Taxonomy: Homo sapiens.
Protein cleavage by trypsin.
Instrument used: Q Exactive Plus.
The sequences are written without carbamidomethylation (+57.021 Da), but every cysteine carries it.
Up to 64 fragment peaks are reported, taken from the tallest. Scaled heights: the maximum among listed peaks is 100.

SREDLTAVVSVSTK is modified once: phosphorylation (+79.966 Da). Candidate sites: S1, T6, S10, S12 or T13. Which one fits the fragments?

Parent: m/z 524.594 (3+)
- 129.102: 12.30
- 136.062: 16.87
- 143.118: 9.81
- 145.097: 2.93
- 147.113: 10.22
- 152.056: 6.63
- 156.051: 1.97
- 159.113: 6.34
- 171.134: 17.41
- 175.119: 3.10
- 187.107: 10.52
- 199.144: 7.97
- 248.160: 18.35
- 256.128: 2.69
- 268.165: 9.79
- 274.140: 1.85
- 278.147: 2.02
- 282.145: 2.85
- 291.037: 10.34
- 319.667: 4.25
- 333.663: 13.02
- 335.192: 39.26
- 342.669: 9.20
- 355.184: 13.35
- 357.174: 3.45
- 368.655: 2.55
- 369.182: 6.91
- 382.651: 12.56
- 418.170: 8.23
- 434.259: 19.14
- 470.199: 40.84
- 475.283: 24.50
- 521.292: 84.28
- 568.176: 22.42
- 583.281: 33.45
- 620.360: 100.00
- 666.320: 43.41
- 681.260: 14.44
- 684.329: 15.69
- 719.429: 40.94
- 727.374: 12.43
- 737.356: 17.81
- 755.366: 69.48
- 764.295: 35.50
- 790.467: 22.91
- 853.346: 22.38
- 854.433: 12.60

Modified at S1: S[Phospho]REDLTAVVSVSTK. Agreement with b4 at 568.176 and b5 at 681.260 is found for S1 but not for T6. The ions y5 at 521.292, y6 at 620.360 and y7 at 719.429 fit S1 and not S10. Take y5 at 521.292, y6 at 620.360 and y7 at 719.429: this evidence fits S1 and not S12.

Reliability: high
Peak assignments: 129.102 is y1-H2O | 147.113 is y1 | 159.113 is int. VS-CO | 187.107 is int. VS | 199.144 is int. VV | 248.160 is y2 | 256.128 is int. SVS-H2O | 274.140 is int. SVS | 335.192 is y3 | 342.669 is b6-H3PO4^2+ | 382.651 is b6-H2O^2+ | 418.170 is b7-H2O^2+ | 434.259 is y4 | 470.199 is b4-H3PO4 | 521.292 is y5 | 568.176 is b4 | 583.281 is b5-H3PO4 | 620.360 is y6 | 681.260 is b5 | 684.329 is b6-H3PO4 | 719.429 is y7 | 755.366 is b7-H3PO4 | 764.295 is b6-H2O | 790.467 is y8 | 853.346 is b7 | 854.433 is b8-H3PO4